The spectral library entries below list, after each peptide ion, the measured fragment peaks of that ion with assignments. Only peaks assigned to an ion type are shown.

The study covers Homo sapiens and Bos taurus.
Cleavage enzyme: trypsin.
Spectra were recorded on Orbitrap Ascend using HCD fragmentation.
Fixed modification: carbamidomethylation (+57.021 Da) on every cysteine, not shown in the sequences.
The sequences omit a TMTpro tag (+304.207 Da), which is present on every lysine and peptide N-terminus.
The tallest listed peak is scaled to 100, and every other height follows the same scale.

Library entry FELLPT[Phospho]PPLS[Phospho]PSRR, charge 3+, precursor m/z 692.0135
120.080 30 imm F
175.117 35 y1
258.154 7 y4^2
446.256 78 y8-H3PO4^2
452.277 22 b1
495.246 30 y8^2
515.297 9 y4
581.318 56 b2
585.286 12 y10-H3PO4^2
659.357 22 precursor-H3PO4^3
659.685 39 precursor-H3PO4^3 iso1
666.407 9 a3
694.402 100 b3
794.457 20 y7-H3PO4
807.484 100 b4
891.512 13 y8-H3PO4
892.422 10 y7
987.572 26 b6-H3PO4
Confidence in the match: 0.98

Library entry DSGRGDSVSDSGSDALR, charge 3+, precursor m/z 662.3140
158.091 8 y1-NH3
175.117 63 y1
359.237 82 y3
420.236 51 b1
446.720 67 b6^2
490.234 11 b7^2
618.332 9 y6
640.795 81 b10^2
656.312 36 precursor-H2O^3
705.345 85 y7
783.356 100 y16^2
813.854 99 b14^2
849.378 29 b15^2
905.928 16 b16^2
906.425 24 b16^2 iso1
907.407 51 y9
1093.491 43 y11
1265.566 15 y13
Confidence in the match: 0.99

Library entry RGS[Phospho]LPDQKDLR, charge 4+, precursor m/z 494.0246
158.091 5 y1-NH3
175.118 24 y1
271.175 7 y2-NH3
288.201 100 y2
294.181 25 b3-H3PO4^2
305.212 4 cleaved tag
350.722 17 b4-H3PO4^2
456.761 11 b6-H3PO4^2
469.528 47 precursor-H3PO4^4
469.779 37 precursor-H3PO4^4 iso1
482.295 13 y5^2
505.751 5 b6^2
562.629 17 b9^3
588.334 20 y7^2
888.467 5 internal PDQKD
Confidence in the match: 0.99

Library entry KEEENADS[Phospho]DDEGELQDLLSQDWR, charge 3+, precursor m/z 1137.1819
175.117 25 y1
361.195 100 y2
498.297 10 b3^2
562.820 11 b4^2
619.840 19 b5^2
655.360 15 b6^2
691.312 27 y5
712.870 22 b7^2
804.391 13 y6
862.407 18 b10-H3PO4^2
911.390 14 b10^2
917.472 34 y7
926.925 12 b11-H3PO4^2
1019.966 20 b13-H3PO4^2
1032.504 23 y8
1104.521 46 precursor-H3PO4^3
1131.502 18 precursor-NH3^3
1160.556 17 y9
1198.045 16 b16-H3PO4^2
1273.640 11 y10
1274.647 13 y10 iso1
1588.744 14 y13
1589.750 15 y13 iso1
1703.780 15 y14
1887.808 10 y16-H3PO4
Confidence in the match: 0.99